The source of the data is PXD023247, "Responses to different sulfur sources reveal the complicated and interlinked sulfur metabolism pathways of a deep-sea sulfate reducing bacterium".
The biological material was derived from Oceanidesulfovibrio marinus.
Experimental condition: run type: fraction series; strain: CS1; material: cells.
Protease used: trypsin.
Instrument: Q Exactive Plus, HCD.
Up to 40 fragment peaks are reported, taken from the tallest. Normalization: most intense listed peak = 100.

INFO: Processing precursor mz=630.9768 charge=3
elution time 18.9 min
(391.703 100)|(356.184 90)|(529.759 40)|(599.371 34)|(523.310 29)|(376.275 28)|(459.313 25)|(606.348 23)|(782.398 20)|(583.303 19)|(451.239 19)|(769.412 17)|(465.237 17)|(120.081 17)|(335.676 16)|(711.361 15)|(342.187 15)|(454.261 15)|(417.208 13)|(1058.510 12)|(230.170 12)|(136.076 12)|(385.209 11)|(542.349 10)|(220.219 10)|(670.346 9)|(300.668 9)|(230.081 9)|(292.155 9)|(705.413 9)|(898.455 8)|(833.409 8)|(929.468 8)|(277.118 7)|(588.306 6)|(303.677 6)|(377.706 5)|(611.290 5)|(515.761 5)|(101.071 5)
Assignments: 101.071 -> immonium Q, 120.081 -> immonium F, 136.076 -> immonium Y, 230.170 -> whole tag, 277.118 -> internal FE, 292.155 -> b3^2, 303.677 -> y3-CH4SO^2, 335.676 -> y3^2, 356.184 -> b4^2, 376.275 -> y1, 385.209 -> y4-CH4SO^2, 391.703 -> b5^2, 417.208 -> y4^2, 454.261 -> b2, 459.313 -> y2-CH4SO, 465.237 -> b6^2, 523.310 -> y2, 529.759 -> b7^2, 583.303 -> b3, 606.348 -> y3-CH4SO, 611.290 -> b8^2, 670.346 -> y3, 711.361 -> b4, 769.412 -> y4-CH4SO, 782.398 -> b5, 833.409 -> y4, 898.455 -> y5-CH4SO, 929.468 -> b6, 1058.510 -> b7
ID: [TMT6plex]-SHEQAFEYM[Oxidation]M[Oxidation]K[TMT6plex] 99%
Modified residues: a TMT 6/10/11-plex tag on the N-terminus, oxidation on M9, oxidation on M10 and a TMT 6/10/11-plex tag on K11; Share of listed intensity explained: 82%; Bonds covered: 9 of 10; Source protein: Enolase (eno, A0A6P1ZJP1); Position in protein: 214-224; Species: Oceanidesulfovibrio marinus